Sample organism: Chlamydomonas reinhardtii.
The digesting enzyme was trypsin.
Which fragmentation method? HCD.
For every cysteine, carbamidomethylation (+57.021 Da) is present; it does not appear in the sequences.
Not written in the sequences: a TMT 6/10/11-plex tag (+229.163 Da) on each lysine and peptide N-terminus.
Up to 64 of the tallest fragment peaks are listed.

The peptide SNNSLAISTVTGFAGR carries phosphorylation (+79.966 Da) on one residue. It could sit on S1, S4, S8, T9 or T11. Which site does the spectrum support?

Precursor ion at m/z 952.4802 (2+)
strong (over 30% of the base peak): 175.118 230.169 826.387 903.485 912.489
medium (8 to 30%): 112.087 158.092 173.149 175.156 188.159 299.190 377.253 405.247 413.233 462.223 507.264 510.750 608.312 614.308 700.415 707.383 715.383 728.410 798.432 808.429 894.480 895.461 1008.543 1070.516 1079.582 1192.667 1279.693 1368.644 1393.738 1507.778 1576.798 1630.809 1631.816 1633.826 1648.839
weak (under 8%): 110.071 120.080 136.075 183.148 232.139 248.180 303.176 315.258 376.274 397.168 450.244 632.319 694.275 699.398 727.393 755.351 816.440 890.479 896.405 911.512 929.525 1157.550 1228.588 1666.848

Judged by y13 at 1279.693, y14 at 1393.738 and y15 at 1507.778, the fit is to S1 and not to S4. Take y9 at 895.461, y10 at 1008.543 and y11 at 1079.582: this evidence fits S1 and not S8. Modification at S1 explains y9 at 895.461, y10 at 1008.543 and y11 at 1079.582; modification at T9 does not. So it is S1: S(+79.97)NNSLAISTVTGFAGR.

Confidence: 99%
Identified fragments: 112.087 imm R-NH3, 120.080 imm F, 158.092 y1-NH3, 175.118 y1, 230.169 tag ion, 232.139 y2, 303.176 y3, 397.168 b1, 413.233 b2-H3PO4, 450.244 y4, 507.264 y5, 608.312 y6, 614.308 b4-H3PO4, 694.275 b4-H2O, 707.383 y7, 727.393 b5-H3PO4, 798.432 b6-H3PO4, 808.429 y8, 895.461 y9, 896.405 b6, 903.485 prec-H3PO4 2+, 911.512 b7-H3PO4, 1008.543 y10, 1079.582 y11, 1192.667 y12, 1279.693 y13, 1393.738 y14, 1507.778 y15